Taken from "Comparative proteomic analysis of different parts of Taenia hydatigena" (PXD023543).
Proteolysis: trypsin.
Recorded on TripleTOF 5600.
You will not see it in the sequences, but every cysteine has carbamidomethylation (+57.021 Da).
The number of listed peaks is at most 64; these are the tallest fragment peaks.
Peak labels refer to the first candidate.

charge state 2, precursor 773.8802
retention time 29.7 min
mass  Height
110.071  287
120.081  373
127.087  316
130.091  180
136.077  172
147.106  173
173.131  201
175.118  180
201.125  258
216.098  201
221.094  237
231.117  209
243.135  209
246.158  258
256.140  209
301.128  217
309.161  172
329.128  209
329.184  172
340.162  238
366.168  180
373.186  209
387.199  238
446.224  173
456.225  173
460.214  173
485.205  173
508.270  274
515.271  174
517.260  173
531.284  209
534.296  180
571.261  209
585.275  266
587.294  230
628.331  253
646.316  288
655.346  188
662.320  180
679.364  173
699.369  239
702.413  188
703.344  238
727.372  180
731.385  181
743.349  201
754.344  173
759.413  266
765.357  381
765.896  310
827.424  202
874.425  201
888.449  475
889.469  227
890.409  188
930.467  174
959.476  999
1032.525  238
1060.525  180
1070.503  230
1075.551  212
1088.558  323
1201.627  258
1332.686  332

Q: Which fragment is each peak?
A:
mz,ion
175.118,y1
216.098,b2
246.158,y2
329.128,b3-18
460.214,b4
571.261,b5-17
646.316,y6
759.413,y7
765.357,precursor-17(2+)
888.449,y8
959.476,y9
1070.503,y10-17

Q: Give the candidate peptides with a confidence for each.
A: QSMLQAELEAAEAR
Confidence in the match: 0.99
Could also be: n/a

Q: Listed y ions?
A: y1, y2, y6, y7, y8 and y9.